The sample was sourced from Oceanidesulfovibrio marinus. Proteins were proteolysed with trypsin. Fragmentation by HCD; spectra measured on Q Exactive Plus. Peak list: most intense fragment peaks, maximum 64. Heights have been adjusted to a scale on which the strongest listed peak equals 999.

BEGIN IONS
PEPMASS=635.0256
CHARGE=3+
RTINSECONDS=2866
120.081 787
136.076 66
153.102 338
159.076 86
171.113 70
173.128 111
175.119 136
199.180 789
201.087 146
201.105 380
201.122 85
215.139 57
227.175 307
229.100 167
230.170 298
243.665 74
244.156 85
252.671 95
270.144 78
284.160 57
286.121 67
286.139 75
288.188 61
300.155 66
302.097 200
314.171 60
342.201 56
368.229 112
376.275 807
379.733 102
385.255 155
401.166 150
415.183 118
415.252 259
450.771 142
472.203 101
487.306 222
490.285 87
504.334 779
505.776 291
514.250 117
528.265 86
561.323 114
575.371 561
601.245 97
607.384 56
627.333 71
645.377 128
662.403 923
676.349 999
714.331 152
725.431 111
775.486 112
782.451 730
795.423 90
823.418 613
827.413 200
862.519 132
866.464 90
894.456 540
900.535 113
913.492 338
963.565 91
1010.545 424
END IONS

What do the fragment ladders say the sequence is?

The 3+ precursor ion, m/z 635.0256, has neutral mass 1902.055 Da.

With water plus a proton (19.018) as the starting point, the y ladder from the C-terminus reads:
y1 376.275: +357.257 = K(+229.16)
y2 504.334: +128.059 = Q
y3 575.371: +71.037 = A
y4 662.403: +87.032 = S
y5 775.486: +113.083 = L/I
y6 862.519: +87.033 = S
y7 963.565: +101.046 = T
Step from the last y ion to MH+: 939.50 = residues not identified by this step

b series, N-terminal residue first, counted from a proton (1.007):
b2 227.175: +226.168 = a mass that would fit L/I + L/I
b3 342.201: +115.026 = D
b? 528.265: +186.064 = a gap, perhaps W, or A + D, or E + G
b? 627.333: +99.068 = V
b? 827.413: +200.080 = a gap, perhaps A + E

Across the two ladders, b 827.413 to the complement of y 963.565: 113.09 = L/I

These singly charged ions give only part of the sequence: [gap 226.168]D[gap 186.064]V[gap 200.080]LTSLSAQK[TMT6plex]. I and L are not distinguished.

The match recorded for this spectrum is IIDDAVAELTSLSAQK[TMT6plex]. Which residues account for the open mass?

II weighs 226.168, for the gap of 226.168.
DA weighs 186.064, for the gap of 186.064.
AE weighs 200.080, for the gap of 200.080.
The whole peptide comes to 1902.051 Da, against 1902.055 measured.

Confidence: 99%
Annotation:
376.275: y1
504.334: y2
252.671: y2++
575.371: y3
288.188: y3++
662.403: y4
775.486: y5
862.519: y6
963.565: y7
227.175: b2
342.201: b3
528.265: b5
627.333: b6
827.413: b8
487.306: y2-NH3
244.156: y2-NH3++
645.377: y4-NH3
379.733: y5-NH3++
199.180: a2
286.139: int DAV
300.155: int VAE
302.097: int DDA
314.171: int AEL
401.166: int DDAV
415.183: int IDDA
415.252: int LTSL
230.170: tag ion